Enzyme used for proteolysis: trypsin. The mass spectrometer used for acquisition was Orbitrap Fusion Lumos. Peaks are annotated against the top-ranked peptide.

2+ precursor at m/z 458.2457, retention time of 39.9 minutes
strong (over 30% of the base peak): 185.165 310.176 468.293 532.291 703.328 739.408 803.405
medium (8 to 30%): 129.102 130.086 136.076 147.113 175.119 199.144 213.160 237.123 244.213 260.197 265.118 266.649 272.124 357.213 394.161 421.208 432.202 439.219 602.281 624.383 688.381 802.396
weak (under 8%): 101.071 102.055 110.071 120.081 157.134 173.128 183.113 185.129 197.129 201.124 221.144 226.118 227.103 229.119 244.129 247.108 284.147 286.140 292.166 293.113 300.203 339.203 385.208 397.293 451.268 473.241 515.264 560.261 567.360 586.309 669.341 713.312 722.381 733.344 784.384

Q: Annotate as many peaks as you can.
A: y1 +K at 147.113, y2 +Y at 310.176, y3 +E at 439.219, y4 +Y at 602.281, y5 +T at 703.328, y6 +V at 802.396, b2 +LV at 213.160, y1-18 at 129.102, y1-17 at 130.086, y2-18 at 292.166, y3-18 at 421.208, y6-18 at 784.384, a2 at 185.165, int(TYE) at 394.161, E immonium at 102.055, Y immonium at 136.076

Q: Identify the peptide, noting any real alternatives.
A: LVTYEYK
Probability: 0.99

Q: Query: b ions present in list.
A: b2.

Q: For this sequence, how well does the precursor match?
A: Error in ppm: +2.1 (calculated m/z 458.2447).